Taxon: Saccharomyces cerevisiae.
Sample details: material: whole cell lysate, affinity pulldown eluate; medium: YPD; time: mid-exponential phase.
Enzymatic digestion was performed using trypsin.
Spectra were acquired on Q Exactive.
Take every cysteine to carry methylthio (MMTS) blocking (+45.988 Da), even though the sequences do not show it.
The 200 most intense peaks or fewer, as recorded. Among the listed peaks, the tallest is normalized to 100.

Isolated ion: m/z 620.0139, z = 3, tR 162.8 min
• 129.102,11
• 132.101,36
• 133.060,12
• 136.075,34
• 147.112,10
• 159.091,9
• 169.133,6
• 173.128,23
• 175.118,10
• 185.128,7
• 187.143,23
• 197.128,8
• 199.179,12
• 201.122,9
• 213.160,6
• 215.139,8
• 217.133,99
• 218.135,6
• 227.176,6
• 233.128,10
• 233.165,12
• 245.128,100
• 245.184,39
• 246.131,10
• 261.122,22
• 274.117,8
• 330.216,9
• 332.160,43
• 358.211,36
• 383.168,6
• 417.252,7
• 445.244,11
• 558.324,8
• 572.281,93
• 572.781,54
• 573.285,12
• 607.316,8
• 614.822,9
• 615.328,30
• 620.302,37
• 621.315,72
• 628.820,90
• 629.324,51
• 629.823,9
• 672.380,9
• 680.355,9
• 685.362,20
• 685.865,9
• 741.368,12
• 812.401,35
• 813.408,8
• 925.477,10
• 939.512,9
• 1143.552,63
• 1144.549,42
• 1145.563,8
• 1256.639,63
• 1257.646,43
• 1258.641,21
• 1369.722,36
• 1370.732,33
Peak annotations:
* 132.101 = y1
* 245.184 = y2
* 741.368 = b6
* 812.401 = b7
* 1143.552 = b10
* 572.281 = b10++
* 1256.639 = b11
* 628.820 = b11++
* 1369.722 = b12
* 685.362 = b12++
* 227.176 = y2-H2O
* 185.128 = internal AI
* 217.133 = internal PF-CO
* 233.128 = internal PY-CO
* 245.128 = internal PF
* 261.122 = internal PY
* 332.160 = internal APY
* 358.211 = internal IPF
* 445.244 = internal PYAI
* 558.324 = internal PYAII
* 136.075 = Imm-Y
* 218.135 = internal PF-CO 13C
* 246.131 = internal PF 13C
* 572.781 = b10++ 13C
* 573.285 = b10++ 13C2
* 629.324 = b11++ 13C
* 629.823 = b11++ 13C2
* 685.865 = b12++ 13C
* 813.408 = b7 13C
* 1144.549 = b10 13C
* 1257.646 = b11 13C
* 1258.641 = b11 13C2
* 1370.732 = b12 13C
Candidates:
  FKDNHVAPYAIIPFII, probability 0.90
Chemical formula: C92H136N20O21
Error: +0.5 ppm
Bonds covered: 7 of 15
From protein: Polyprenal reductase (DFG10, P40526)
Protein positions: 238-253
Measured neutral mass: 1857.020 Da
Residues the ladder does not order: F1-V6, P8-A10, P13-F14